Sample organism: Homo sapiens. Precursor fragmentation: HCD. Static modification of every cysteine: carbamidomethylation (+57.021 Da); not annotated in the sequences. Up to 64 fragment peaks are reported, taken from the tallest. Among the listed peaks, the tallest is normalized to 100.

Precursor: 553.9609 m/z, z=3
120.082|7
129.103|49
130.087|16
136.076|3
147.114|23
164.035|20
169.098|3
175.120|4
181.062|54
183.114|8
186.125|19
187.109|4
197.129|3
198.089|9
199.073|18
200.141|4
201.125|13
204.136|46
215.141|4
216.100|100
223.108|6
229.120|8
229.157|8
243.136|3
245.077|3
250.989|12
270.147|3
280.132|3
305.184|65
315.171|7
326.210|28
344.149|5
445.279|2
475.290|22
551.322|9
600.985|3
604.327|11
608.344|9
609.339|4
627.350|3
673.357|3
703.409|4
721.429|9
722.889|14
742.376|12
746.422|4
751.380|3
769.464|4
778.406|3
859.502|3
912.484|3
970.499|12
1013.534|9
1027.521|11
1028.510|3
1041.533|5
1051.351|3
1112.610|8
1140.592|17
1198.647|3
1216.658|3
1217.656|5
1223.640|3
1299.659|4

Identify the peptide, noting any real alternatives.
SQVEDLERVEGITGK
Chance of being right: 99%

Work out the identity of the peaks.
129.10	y1-H2O
130.09	y1-NH3
147.11	y1
186.13	y2-H2O
187.11	y2-NH3
197.13	internal-IT-H2O
198.09	b2-H2O
199.07	b2-NH3
201.13	y4-NH3++
204.14	y2
215.14	internal-IT
216.10	b2
229.12	internal-VE
243.14	internal-LE
245.08	internal-ED
305.18	y3
315.17	b3
344.15	internal-VED
475.29	y5
551.32	y10++
604.33	y6
673.36	y12++
703.41	y7
722.89	y13++
778.41	y14-NH3++
859.50	y8
1198.65	y11-H2O
1216.66	y11
1217.66	y11 M+1

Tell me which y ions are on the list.
y1, y2, y3, y5, y6, y7, y8, y10, y11, y12 and y13.